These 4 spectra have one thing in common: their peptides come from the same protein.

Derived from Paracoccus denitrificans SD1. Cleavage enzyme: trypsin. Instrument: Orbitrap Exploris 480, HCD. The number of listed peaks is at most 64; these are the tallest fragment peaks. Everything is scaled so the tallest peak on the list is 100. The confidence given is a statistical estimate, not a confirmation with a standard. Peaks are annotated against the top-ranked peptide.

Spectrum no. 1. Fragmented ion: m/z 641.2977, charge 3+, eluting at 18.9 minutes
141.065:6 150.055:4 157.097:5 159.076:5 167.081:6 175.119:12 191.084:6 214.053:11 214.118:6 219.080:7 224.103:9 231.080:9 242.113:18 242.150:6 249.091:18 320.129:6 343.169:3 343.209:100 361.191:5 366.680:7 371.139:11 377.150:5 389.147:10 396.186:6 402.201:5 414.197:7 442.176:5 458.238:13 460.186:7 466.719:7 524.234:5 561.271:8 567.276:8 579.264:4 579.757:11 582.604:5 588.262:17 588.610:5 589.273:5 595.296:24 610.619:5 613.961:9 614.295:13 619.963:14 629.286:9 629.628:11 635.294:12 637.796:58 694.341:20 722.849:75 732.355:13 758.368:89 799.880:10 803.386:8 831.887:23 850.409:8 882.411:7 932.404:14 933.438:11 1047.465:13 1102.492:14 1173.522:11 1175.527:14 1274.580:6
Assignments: {"343.209": "y3", "758.368": "y14^2", "722.849": "y13^2", "637.796": "y11^2", "595.296": "y5", "831.887": "y15^2", "694.341": "y12^2", "242.113": "b3-H2O", "249.091": "int TM(ox)", "588.262": "y10^2", "619.963": "p-CH4SO^3", "1175.527": "y10", "458.238": "y4", "1047.465": "y9", "732.355": "y6", "635.294": "p-H2O^3", "175.119": "y1", "579.757": "y10-NH3^2", "1173.522": "b12-NH3", "389.147": "b4-H2O", "231.080": "int TM(ox)-H2O", "629.286": "y11-NH3^2", "803.386": "y7", "850.409": "y16-CH4SO^2", "460.186": "b5-H2O", "882.411": "y16^2", "414.197": "b5-CH4SO", "466.719": "y8^2", "366.680": "y6^2", "219.080": "int M(ox)A", "242.150": "int AGI", "141.065": "b2-H2O", "1274.580": "y11", "320.129": "int TM(ox)A", "191.084": "int M(ox)A-CO", "402.201": "y7^2", "524.234": "y9^2", "377.150": "int TM(ox)AG", "159.076": "b2", "588.610": "y16^3", "579.264": "y10-H2O^2"}
Putative peptide: GTTM(ox)AGIVQDEAHHDPAR - 99%

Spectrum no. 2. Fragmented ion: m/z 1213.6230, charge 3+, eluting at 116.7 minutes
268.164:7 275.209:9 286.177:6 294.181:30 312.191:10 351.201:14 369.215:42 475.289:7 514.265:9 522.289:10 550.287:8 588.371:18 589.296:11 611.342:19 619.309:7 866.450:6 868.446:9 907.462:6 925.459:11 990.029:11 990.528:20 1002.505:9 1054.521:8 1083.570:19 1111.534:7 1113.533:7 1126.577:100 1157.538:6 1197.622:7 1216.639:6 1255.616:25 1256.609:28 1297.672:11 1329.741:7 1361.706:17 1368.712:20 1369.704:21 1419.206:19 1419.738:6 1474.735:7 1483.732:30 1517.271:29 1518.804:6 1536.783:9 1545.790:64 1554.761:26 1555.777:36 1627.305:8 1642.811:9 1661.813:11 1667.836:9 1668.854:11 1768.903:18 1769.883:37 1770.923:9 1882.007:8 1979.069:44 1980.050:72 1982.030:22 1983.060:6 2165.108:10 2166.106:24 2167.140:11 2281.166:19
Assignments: {"1126.577": "y9", "1979.069": "y17", "369.215": "b4-H2O", "1555.777": "y13+i", "1483.732": "y12", "294.181": "int PIT-H2O", "1256.609": "y10+i", "1554.761": "y13", "1255.616": "y10", "2166.106": "y18+i", "1369.704": "y11+i", "1368.712": "y11", "990.528": "y17^2+i", "611.342": "int PITLAD", "1768.903": "y15", "588.371": "y5", "589.296": "b6-H2O", "1668.854": "y30-NH3^2", "990.029": "y17^2", "2165.108": "y18", "522.289": "a5", "312.191": "int PIT", "275.209": "y2", "1642.811": "b16-H2O", "1667.836": "y14", "1536.783": "y13-H2O", "1882.007": "y16", "550.287": "b5", "268.164": "b3-H2O", "1474.735": "b15", "619.309": "y10-H2O^2", "475.289": "y4", "286.177": "b3", "866.450": "y7"}
Putative peptide: ALTTYGPVDGASLLDWPITLADLEPYYDLAEKK - 99%

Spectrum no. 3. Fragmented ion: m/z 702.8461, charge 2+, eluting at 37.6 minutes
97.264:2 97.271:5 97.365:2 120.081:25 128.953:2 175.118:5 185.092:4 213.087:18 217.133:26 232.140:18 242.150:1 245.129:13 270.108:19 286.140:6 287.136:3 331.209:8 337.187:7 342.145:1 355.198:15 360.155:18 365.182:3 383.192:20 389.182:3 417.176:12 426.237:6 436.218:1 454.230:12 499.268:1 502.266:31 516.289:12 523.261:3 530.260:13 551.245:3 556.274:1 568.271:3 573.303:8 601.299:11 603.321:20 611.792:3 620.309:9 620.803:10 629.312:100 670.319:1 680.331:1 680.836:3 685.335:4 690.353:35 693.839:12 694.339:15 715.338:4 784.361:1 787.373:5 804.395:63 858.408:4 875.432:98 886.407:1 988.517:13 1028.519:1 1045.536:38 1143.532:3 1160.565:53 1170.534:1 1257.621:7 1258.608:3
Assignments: {"629.312": "y13^2", "875.432": "y9", "804.395": "y8", "1160.565": "y12", "1045.536": "y11", "690.353": "y7", "502.266": "a5", "217.133": "a2", "120.081": "immonium F", "383.192": "int PDGL", "603.321": "y6", "270.108": "int PDG", "232.140": "y2", "213.087": "int PD", "360.155": "b3", "694.339": "p-NH3^2", "245.129": "b2", "988.517": "y10", "530.260": "b5", "454.230": "int PDGLA", "693.839": "p-H2O^2", "417.176": "b4", "516.289": "y5", "601.299": "b6", "620.803": "y13-NH3^2", "620.309": "y13-H2O^2", "573.303": "a6", "331.209": "y3", "1257.621": "y13", "286.140": "int DGL", "175.118": "y1", "787.373": "y8-NH3", "858.408": "y9-NH3", "185.092": "int PD-CO", "715.338": "b7", "568.271": "int PDGLAN", "389.182": "a4", "1143.532": "y12-NH3", "242.150": "int GLA", "1028.519": "y11-NH3", "784.361": "b8-H2O", "342.145": "b3-H2O"}
Putative peptide: FPDGLANSSGQVGR - 99%

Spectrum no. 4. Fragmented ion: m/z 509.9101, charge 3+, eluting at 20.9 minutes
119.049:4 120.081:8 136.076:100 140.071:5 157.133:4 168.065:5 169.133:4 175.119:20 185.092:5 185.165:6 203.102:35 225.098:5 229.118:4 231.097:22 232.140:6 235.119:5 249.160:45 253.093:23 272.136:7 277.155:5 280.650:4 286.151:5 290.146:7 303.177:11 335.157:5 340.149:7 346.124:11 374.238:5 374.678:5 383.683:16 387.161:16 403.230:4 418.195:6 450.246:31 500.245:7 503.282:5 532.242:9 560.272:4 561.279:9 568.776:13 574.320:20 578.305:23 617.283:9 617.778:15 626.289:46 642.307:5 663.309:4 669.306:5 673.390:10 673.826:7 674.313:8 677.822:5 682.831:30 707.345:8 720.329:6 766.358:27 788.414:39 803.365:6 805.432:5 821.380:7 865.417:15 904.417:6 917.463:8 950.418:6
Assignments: {"136.076": "immonium Y", "626.289": "y10^2", "249.160": "a2", "203.102": "int TE-CO", "450.246": "y3", "682.831": "y11^2", "578.305": "y4", "231.097": "int TE", "175.119": "y1", "387.161": "int DRD", "865.417": "y7", "617.778": "y10-NH3^2", "568.776": "y9^2", "303.177": "y2", "617.283": "y10-H2O^2", "561.279": "y4-NH3", "707.345": "y5", "120.081": "immonium F", "674.313": "y11-NH3^2", "821.380": "b7", "673.826": "y11-H2O^2", "500.245": "int IDRD", "272.136": "int DR", "950.418": "b8", "720.329": "b6", "803.365": "b7-H2O", "277.155": "b2", "286.151": "y2-NH3", "663.309": "b5", "229.118": "int ID"}
Putative peptide: YIDRDGTEQFQR - 99%

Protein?
Glucose-methanol-choline oxidoreductase (Pden_4710, A1BB77).

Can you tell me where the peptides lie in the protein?
ALTTYGPVDGASLLDWPITLADLEPYYDLAEKK (114-146), YIDRDGTEQFQR (253-264), FPDGLANSSGQVGR (289-302), GTTMAGIVQDEAHHDPAR (325-342).

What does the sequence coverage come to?
77 of its 526 residues (15%).